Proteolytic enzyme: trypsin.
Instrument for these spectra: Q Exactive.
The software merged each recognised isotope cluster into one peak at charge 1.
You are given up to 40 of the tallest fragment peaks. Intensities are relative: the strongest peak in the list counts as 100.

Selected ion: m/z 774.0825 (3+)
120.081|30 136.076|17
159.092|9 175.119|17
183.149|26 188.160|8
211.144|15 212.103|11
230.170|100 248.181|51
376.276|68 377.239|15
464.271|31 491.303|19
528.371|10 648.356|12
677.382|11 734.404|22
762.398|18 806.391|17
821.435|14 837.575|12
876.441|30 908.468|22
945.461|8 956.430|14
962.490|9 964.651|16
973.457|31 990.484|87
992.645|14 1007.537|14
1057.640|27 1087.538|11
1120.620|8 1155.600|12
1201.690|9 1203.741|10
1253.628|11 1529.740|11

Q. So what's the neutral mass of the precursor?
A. 2319.226 Da, found by subtracting 1.00728 from the m/z and multiplying the difference by 3.

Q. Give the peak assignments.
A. y1 = 376.276, y2 = 491.303, y3 = 677.382, y4 = 734.404, y5 = 821.435, y6 = 908.468, y7 = 1007.537, y8 = 1120.620, b1 = 377.239, b2 = 464.271, b4 = 648.356, b5 = 762.398, b6 = 876.441, b7 = 990.484, b8 = 1087.538, b7-NH3 = 973.457, a7 = 962.490, int. PI-CO = 183.149, int. PI = 211.144, int. NP = 212.103, Imm-F = 120.081, Imm-W = 159.092, cleaved tag = 230.170

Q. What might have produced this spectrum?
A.
  [TMT6plex]-FSPSNNNPIIVSSGWDK[TMT6plex] (99%)

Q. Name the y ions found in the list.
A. y1, y2, y3, y4, y5, y6, y7 and y8.

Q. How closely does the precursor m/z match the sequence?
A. Calculated m/z: 774.0828; error: -0.4 ppm.